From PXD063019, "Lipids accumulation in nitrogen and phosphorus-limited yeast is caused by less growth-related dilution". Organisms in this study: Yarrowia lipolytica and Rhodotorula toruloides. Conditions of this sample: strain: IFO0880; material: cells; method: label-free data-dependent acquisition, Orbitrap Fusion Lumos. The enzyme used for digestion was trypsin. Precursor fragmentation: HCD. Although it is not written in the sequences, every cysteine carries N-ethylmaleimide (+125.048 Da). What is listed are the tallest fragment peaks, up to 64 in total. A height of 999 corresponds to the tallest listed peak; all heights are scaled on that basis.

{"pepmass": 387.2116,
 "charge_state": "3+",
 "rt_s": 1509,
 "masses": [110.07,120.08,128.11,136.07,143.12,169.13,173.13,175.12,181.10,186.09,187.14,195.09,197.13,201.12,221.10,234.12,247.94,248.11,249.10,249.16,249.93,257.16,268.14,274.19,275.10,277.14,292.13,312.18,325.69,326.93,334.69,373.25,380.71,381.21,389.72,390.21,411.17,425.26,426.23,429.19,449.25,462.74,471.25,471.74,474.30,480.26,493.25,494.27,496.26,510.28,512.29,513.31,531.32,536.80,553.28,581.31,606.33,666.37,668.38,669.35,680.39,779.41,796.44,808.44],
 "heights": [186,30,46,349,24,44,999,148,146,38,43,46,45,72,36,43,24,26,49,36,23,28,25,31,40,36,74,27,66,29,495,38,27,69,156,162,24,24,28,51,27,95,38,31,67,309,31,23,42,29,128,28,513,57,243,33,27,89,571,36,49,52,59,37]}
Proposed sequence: SLYQHGTVVR (confident)
PTMs: none
Calculated mass: 1158.6146 Da
Precursor mass error: -1.4 ppm
Share of listed intensity explained: 73%
Bonds covered: 9 of 9
Neutral mass: 1158.613 Da
Residues whose order the peaks leave open: none
Assignments:
110.07 → imm. H
136.07 → imm. Y
173.13 → a2
175.12 → y1
195.09 → internal-HG
201.12 → b2
257.16 → y2-NH3
274.19 → y2
292.13 → internal-YQ
325.69 → y6-H2O++
334.69 → y6++
373.25 → y3
381.21 → precursor-H2O+++
389.72 → y7-H2O++
390.21 → y7-NH3++
429.19 → internal-YQH
471.25 → y8-H2O++
471.74 → y8-NH3++
474.30 → y4
480.26 → y8++
493.25 → b9++
513.31 → y5-H2O
531.32 → y5
536.80 → y9++
668.38 → y6
779.41 → y7-NH3
796.44 → y7